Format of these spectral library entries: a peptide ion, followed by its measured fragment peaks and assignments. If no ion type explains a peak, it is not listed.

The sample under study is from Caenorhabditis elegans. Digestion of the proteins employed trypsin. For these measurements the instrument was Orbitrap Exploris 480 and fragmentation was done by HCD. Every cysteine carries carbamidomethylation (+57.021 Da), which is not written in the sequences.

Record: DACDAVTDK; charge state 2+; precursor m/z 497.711
{159.0755, 100} <a2>
{808.3477, 88} <y7>
{648.3154, 75} <y6>
{363.1851, 56} <y3>
{133.0423, 54} <imm. C(cam)>
{187.0704, 40} <b2>
{404.6765, 34} <y7++>
{147.1120, 33} <y1>
{533.2889, 31} <y5>
{347.1004, 31} <b3>
{129.1013, 30} <y1-H2O>
{276.0644, 18} <CD internal>
{462.2522, 16} <y4>
{262.1384, 15} <y2>
{130.0853, 14} <y1-NH3>
{395.6731, 8} <y7-H2O++>
{791.3254, 6} <y7-NH3>
{286.1403, 4} <DAV internal>
{232.0729, 4} <AC internal>
How sure: confident, 99%